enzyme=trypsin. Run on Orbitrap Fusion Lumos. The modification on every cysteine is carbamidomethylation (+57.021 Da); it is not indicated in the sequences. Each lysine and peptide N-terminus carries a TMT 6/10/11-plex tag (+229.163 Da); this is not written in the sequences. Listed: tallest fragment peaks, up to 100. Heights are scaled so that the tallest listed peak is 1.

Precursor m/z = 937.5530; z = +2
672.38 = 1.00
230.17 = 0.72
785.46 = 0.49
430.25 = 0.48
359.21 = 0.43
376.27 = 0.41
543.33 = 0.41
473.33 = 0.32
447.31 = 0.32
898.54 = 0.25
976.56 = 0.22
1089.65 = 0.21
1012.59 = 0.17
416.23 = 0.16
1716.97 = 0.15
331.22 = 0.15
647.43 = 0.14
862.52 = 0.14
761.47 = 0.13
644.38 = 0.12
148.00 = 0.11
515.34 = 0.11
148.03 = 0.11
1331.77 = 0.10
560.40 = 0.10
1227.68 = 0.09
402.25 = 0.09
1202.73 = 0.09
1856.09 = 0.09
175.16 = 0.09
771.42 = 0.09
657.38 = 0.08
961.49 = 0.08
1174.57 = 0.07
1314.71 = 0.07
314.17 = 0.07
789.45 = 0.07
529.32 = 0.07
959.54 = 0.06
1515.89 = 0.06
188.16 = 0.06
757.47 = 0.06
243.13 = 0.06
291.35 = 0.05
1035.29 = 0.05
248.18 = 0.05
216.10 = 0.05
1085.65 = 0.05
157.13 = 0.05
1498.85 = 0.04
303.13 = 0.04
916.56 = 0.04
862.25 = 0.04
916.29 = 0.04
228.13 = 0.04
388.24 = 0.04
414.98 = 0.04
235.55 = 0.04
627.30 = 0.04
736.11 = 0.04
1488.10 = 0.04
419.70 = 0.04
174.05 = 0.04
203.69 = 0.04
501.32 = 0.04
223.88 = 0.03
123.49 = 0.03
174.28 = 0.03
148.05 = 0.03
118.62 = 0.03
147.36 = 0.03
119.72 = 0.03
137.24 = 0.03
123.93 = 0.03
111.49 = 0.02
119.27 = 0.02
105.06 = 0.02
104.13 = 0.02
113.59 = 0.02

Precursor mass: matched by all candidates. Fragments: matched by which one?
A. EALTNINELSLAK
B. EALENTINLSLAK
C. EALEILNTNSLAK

C (EALEILNTNSLAK). Matched b and y ions per candidate: 13 for A, 14 for B and 20 for C.

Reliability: 99%
Identified fragments:
int. NT	216.10
int. LN	228.13
tag ion	230.17
int. LE	243.13
int. TNS	303.13
int. ALE	314.17
a1	331.22
b1	359.21
y1	376.27
a2	402.25
b2	430.25
y2	447.31
a3	515.34
b3	543.33
y3	560.40
a4	644.38
y4	647.43
b4	672.38
a5	757.47
y5	761.47
b5	785.46
y6	862.52
b6	898.54
y7-17	959.54
y7	976.56
b7	1012.59
y8	1089.65
y9	1202.73
b9	1227.68
b10	1314.71
y10	1331.77
y12	1515.89